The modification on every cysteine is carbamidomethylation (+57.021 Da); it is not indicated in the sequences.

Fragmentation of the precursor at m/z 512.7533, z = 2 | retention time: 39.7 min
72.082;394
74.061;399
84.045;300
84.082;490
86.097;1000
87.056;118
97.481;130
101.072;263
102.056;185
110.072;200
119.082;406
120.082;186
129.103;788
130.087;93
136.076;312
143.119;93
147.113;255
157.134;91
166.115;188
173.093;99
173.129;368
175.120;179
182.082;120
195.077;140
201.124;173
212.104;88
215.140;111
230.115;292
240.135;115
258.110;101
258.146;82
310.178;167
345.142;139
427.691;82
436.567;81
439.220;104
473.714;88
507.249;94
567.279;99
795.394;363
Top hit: TQDLQEKY
Confidence: 99%
Elemental formula: C44H69N11O17; Monoisotopic mass: 1023.4873 Da; Mass error: +4.6 ppm; Backbone bonds with an ion: 6 of 7; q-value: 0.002
Peaks accounted for: 182.082 -> y1 +Y, 310.178 -> y2 +K, 439.220 -> y3 +E, 567.279 -> y4 +Q, 795.394 -> y6 +DL, 230.115 -> b2 +TQ, 345.142 -> b3 +D, 212.104 -> b2-H2O, 74.061 -> a1, 84.045 -> immonium E-H2O, 84.082 -> immonium K-NH3, 86.097 -> immonium L/I, 101.072 -> immonium Q, 102.056 -> immonium E, 136.076 -> immonium Y

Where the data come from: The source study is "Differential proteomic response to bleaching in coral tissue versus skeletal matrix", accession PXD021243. Sample conditions: organism: Montipora capitata; material: skeletal matrix; treatment: non-bleached. Proteins were subjected to digestion with trypsin. How were the spectra acquired? On Q Exactive, using HCD.